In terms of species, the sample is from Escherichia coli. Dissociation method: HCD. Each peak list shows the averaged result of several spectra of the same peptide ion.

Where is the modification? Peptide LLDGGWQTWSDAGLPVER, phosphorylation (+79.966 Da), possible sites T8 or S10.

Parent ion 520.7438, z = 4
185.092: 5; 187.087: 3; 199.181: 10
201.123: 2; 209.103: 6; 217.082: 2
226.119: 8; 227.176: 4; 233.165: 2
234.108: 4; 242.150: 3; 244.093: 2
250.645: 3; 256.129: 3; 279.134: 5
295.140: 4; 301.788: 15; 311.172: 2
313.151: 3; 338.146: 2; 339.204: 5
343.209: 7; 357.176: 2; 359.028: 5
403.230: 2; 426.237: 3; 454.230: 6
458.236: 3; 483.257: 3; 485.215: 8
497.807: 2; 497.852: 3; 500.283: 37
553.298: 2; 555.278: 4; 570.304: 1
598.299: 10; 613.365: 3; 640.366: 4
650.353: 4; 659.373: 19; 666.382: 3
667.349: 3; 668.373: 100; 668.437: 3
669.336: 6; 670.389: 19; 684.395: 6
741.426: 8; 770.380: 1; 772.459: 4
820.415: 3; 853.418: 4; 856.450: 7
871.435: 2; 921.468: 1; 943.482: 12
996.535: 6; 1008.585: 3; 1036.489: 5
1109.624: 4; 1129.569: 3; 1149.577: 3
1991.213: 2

It is T8, and not S10, that fits y9 at 943.482 and y10 at 1129.569. T8 is the site: LLDGGWQT(ph)WSDAGLPVER.

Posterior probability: 0.90
Next best: LLDGGWQTWS(ph)DAGLPVER (0.05)
Peak labels (first sequence): {"500.283": "y4", "670.389": "y6", "943.482": "y9", "199.181": "a2", "741.426": "y7", "856.450": "y8", "339.204": "int(AGLP)", "227.176": "b2", "853.418": "b8-H3PO4", "483.257": "y4-NH3", "242.150": "int(AGL)", "613.365": "y5", "250.645": "y4^2+", "1129.569": "y10", "244.093": "int(DAG)", "403.230": "y3", "357.176": "int(DAGL)", "770.380": "b7"}